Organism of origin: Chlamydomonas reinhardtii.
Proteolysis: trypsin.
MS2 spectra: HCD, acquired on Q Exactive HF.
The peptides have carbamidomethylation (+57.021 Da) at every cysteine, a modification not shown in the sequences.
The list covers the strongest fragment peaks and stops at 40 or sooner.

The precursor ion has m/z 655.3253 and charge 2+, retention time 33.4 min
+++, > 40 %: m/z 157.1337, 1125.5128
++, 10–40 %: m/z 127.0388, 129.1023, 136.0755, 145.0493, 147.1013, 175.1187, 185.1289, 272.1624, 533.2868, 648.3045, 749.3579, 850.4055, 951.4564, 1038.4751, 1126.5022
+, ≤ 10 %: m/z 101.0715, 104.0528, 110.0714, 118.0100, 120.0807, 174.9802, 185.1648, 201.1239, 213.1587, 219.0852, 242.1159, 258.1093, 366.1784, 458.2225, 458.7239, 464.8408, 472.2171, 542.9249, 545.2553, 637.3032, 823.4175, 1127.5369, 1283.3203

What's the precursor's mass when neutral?
The value is 1308.636 Da, the product of (m/z − 1.00728) and 2.

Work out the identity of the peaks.
175.1187: y1 +R
533.2868: y5
648.3045: y6 +D
749.3579: y7 +T
850.4055: y8 +T
951.4564: y9 +T
1038.4751: y10 +S
1125.5128: y11 +S
185.1289: b2 +AI
272.1624: b3 +S
366.1784: y7-18(2+)
157.1337: a2
201.1239: internal-IS
104.0528: imm(M)

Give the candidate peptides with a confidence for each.
AISSTTTDGGLMR
Estimated confidence: firm, 99%
Other contenders: none close

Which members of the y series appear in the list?
y1, y5, y6, y7, y8, y9, y10 and y11.